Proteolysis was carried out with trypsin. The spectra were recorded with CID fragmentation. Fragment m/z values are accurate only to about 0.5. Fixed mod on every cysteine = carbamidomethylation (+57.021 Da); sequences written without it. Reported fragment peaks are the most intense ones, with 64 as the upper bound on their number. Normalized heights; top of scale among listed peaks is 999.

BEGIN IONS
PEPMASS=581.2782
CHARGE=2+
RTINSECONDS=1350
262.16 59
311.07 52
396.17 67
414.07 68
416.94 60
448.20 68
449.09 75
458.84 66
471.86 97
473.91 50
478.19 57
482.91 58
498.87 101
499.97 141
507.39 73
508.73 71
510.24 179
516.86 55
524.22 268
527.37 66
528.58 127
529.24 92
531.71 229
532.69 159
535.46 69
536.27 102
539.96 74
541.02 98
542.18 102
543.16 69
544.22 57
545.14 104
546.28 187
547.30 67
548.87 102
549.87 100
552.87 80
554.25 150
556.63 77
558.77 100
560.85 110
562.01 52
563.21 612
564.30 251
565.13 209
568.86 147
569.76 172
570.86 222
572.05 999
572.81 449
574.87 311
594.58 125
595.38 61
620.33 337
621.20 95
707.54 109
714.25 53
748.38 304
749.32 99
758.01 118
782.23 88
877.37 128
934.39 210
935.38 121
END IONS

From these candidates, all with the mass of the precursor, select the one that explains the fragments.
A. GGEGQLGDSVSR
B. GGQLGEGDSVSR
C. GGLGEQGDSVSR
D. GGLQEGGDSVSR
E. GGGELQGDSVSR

C, sequence GGLGEQGDSVSR.

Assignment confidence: confident, 99%
Annotated peaks:
y2+	262.16
b5-H2O+	396.17
b5+	414.07
y4+	448.20
b6-H2O+ or y10++	524.22
b6+	542.18
y11++	552.87
y5+	563.21
y5+ M+1	564.30
precursor-H2O++	572.05
y6+	620.33
y6+ M+1	621.20
b8+	714.25
y7+	748.38
y7+ M+1	749.32
y8+	877.37
y9+	934.39
y9+ M+1	935.38